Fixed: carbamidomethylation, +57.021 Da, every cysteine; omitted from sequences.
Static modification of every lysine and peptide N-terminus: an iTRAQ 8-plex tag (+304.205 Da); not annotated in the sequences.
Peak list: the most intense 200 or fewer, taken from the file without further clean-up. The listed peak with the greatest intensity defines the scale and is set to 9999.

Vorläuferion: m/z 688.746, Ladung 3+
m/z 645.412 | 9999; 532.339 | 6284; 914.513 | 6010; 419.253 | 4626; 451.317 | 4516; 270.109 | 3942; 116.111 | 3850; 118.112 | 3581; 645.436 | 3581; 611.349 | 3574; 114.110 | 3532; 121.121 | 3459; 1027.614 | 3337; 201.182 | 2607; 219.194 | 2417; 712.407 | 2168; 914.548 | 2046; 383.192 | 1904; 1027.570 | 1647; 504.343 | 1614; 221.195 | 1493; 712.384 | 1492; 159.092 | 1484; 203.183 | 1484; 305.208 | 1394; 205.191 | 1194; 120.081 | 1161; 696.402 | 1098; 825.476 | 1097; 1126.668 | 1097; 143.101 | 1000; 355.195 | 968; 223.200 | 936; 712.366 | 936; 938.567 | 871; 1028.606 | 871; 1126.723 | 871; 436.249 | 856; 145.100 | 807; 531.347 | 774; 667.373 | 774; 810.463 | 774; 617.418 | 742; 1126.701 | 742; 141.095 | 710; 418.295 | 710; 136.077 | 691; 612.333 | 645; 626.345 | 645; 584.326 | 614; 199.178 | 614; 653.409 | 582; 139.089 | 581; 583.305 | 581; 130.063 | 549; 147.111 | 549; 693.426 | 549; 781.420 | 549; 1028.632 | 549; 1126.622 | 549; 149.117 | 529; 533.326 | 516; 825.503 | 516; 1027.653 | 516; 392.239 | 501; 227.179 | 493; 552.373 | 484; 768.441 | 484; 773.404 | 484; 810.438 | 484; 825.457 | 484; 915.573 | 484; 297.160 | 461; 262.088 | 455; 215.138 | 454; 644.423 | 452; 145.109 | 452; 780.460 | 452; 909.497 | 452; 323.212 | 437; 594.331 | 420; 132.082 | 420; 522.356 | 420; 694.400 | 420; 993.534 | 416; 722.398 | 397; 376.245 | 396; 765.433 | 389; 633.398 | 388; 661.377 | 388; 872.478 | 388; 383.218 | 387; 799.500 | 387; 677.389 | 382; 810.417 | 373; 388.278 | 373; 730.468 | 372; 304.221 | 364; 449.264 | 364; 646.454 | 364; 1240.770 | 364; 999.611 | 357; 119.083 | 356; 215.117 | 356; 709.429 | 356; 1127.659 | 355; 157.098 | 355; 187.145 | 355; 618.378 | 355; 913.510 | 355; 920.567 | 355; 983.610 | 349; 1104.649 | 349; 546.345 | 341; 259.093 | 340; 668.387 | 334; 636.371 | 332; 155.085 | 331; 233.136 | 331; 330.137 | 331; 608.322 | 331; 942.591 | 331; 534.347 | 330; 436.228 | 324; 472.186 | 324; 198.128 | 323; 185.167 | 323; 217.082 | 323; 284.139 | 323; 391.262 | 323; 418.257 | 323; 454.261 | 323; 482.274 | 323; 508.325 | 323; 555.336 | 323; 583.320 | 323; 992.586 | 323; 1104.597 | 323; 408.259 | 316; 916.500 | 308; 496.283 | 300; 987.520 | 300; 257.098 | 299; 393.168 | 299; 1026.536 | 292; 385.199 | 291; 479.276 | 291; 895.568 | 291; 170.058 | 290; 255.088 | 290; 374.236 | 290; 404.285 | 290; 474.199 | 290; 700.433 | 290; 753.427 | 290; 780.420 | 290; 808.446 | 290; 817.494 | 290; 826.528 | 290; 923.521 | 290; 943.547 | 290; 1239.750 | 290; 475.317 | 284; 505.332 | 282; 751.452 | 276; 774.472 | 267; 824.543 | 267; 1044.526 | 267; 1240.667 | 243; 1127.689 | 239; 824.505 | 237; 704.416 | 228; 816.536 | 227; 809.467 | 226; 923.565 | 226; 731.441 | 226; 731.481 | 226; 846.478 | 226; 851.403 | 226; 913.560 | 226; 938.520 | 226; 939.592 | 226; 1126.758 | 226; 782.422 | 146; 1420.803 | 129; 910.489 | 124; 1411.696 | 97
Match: NILPGDLVILTCK (prob. 0.99)
Theoretical neutral mass: 2063.2274 Da; Share of listed intensity explained: 46%; Bonds covered: 11 of 12; Protein match: Sialic acid binding Ig like lectin 1 (SIGLEC1, A0ABI7YHE5); Location: 297-309; Taxon: Felis catus
Identified fragments:
reporter ion	114.11
reporter ion	116.11
reporter ion	118.11
reporter ion	121.12
int(LT-CO)	187.15
int(LT)	215.14
int(TC)	262.09
int(PGD)	270.11
int(LPGD)	383.19
a1	391.26
b1	419.25
y1	451.32
a2	504.34
b2	532.34
y2-NH3	594.33
y2	611.35
a3	617.42
b3	645.41
y3	712.41
b5	799.50
y4-NH3	808.45
y4	825.48
b6	914.51
y5-H2O	920.57
y5	938.57
a7	999.61
b7	1027.61
b8	1126.67
b9	1239.75

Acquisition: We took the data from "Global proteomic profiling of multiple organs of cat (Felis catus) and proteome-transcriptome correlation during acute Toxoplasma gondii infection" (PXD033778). Species sampled: Felis catus. Sample conditions: time: 7 days post-infection. Cleaved with trypsin. Spectra were acquired on TripleTOF 5600.